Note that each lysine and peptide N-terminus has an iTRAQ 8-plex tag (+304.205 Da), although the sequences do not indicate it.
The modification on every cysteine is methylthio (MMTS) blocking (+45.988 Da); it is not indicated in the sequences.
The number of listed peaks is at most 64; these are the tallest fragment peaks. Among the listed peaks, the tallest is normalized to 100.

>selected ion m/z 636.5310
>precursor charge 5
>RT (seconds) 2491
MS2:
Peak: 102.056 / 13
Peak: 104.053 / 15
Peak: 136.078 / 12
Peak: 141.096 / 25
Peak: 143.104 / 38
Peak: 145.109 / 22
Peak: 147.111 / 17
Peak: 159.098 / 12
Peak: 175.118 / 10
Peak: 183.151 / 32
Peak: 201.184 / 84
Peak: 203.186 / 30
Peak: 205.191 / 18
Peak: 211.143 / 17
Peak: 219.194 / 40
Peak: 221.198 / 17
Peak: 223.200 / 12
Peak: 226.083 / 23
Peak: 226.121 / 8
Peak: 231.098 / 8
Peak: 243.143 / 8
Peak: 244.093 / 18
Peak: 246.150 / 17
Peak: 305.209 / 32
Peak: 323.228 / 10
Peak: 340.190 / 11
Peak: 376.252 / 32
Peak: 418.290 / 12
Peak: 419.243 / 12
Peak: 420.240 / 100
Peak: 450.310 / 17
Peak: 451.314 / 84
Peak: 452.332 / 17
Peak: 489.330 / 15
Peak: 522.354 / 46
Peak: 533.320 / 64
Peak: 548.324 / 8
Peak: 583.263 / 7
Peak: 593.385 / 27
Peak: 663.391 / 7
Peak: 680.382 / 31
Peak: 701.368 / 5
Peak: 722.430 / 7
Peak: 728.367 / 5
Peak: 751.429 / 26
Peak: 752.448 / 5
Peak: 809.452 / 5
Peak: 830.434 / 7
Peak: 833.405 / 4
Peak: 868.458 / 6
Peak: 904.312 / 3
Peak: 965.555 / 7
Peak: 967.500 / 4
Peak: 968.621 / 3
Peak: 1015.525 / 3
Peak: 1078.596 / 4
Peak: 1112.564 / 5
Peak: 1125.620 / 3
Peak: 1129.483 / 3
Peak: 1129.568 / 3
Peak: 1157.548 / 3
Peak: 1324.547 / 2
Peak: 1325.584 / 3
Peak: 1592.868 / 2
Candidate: DIFAMDDKSENEPIENEAAK
How sure: 0.90
Modifications: only the fixed ones | Precursor error: -2.6 ppm | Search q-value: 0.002 | Protein match: Succinate--CoA ligase [GDP-forming] subunit beta, mitochondrial (SUCLG2, Q96I99) | Location: 272-291
Marked peaks:
104.053 imm(M)
305.209 tag ion
420.240 b(1)
451.314 y(1)
522.354 y(2)
533.320 b(2)
593.385 y(3)
680.382 b(3)
701.368 y(10)-NH3 2+
722.430 y(4)
751.429 b(4)
1078.596 y(7)

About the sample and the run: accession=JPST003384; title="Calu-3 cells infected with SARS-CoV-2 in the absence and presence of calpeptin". The sample was obtained from Homo sapiens. Sample details: strain: Calu-3; material: cells. Protein cleavage by trypsin. Which instrument? TripleTOF 5600.